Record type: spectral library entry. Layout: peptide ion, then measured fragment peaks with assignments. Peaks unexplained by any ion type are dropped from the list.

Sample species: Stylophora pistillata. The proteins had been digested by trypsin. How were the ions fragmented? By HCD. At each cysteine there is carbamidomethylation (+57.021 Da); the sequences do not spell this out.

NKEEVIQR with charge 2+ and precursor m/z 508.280
175.1189	15	y1
225.1356	2	b2-H2O
226.1184	25	b2-NH3
243.1440	10	b2
286.1481	3	y2-NH3
303.1761	5	y2
354.1762	3	b3-H2O
355.1608	7	b3-NH3
372.1870	9	b3
416.2605	9	y3
442.7457	2	y7-NH3++
451.2591	16	y7++
499.2762	3	p-H2O++
499.7672	27	p-NH3++
501.2289	2	b4
515.3311	18	y4
626.3610	3	y5-H2O
644.3725	48	y5
755.4028	7	y6-H2O
773.4158	100	y6
Probability correct: 99%